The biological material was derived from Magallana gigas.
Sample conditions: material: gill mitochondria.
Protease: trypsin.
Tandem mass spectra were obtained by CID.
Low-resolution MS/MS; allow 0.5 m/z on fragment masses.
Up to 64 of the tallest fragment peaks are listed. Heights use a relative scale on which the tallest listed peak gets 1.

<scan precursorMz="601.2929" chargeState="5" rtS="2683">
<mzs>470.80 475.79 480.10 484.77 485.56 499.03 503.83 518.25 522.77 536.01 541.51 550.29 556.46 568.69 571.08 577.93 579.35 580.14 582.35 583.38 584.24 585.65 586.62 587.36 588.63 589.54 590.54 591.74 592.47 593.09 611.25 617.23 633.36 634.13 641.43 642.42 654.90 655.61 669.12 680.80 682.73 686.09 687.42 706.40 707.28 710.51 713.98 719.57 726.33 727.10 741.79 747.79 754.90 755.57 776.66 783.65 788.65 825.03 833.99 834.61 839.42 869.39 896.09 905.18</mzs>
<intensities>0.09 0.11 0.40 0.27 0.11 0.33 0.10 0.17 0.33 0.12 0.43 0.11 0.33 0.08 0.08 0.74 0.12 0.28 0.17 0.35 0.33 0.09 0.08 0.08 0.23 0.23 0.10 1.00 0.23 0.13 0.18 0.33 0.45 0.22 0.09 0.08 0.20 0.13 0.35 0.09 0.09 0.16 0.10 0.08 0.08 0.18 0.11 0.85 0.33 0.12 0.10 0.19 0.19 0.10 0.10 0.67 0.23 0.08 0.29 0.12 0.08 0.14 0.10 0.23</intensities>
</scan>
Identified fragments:
y8	710.51
y9 +E	839.42
y15++	726.33
y16++ +G	754.90
y17++ +G	783.65
y17+++	522.77
y20+++ +PGE	617.23
b11++	577.93
b14++ +PGE	719.57
b15++ +G	747.79
b15+++	499.03
b17++ +GD	833.99
b17+++	556.46
b19++ +AA	905.18
b18++ or a8	869.39
Top hit: MLGNHDKTEGAPGEGGDAALLEEGGALHGAK (90%)
Elemental formula: C125H200N38O46S
Monoisotopic mass: 3001.4200 Da
Precursor error: +2.7 ppm
Explained intensity: 37%
Backbone bonds with an ion: 8 of 30
Residues whose order the peaks leave open: M1-A11, P12-E14, L20-E22, G24-K31